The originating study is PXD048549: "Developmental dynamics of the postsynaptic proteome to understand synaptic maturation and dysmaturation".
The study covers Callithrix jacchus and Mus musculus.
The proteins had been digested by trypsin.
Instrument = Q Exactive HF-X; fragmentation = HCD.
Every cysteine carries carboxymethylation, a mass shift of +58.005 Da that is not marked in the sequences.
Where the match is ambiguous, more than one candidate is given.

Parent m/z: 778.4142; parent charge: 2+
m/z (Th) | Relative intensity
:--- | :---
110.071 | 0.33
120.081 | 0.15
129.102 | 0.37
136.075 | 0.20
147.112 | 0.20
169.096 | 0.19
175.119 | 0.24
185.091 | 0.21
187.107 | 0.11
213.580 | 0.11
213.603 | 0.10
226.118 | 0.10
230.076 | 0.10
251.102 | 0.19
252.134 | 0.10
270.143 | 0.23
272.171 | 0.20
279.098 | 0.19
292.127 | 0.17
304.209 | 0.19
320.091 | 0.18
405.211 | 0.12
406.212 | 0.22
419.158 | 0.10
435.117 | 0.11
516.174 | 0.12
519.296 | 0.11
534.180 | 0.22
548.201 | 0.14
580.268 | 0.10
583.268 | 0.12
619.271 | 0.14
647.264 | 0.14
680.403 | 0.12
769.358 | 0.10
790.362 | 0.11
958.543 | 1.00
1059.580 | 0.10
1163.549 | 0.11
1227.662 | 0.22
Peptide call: GSPSPATPGPPAGPLPR [90%]
Theoretical neutral mass: 1554.8154 Da; Mass error: -1.0 ppm; Share of listed intensity explained: 31%; Bond coverage: 5 of 16; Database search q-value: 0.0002; Order not fixed by the main ion series: G1-S4, P5-A6, P8-L15
Matched peaks: 175.119 is y1, 226.118 is internal PAG, 252.134 is internal PGP, 270.143 is internal PAT, 272.171 is y2, 580.268 is b7-H2O, 958.543 is y10, 1059.580 is y11, 1227.662 is y13